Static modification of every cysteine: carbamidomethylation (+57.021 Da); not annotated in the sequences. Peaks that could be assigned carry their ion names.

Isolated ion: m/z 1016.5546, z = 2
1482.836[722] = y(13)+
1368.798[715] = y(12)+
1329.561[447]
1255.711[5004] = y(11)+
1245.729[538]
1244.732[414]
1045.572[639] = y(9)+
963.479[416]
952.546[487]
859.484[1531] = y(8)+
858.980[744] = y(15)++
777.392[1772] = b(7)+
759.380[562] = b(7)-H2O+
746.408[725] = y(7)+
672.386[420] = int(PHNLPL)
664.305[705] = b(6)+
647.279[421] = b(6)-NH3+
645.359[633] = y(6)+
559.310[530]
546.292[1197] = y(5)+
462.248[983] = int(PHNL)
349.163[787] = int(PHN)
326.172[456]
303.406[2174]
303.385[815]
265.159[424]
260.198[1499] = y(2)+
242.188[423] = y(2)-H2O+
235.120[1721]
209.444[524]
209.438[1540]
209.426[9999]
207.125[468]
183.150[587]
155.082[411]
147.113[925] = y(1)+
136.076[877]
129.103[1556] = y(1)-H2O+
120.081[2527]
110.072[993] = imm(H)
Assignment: VTDPHNLPLWLTVNGDLK
Est. probability: 99%
Explained intensity: 48%
Bonds covered: 11 of 17
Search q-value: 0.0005
Neutral mass: 2031.095 Da

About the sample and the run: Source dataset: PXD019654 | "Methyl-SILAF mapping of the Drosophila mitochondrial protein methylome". The sample is from Drosophila melanogaster. Proteins were proteolysed with trypsin. Fragmentation was carried out by HCD.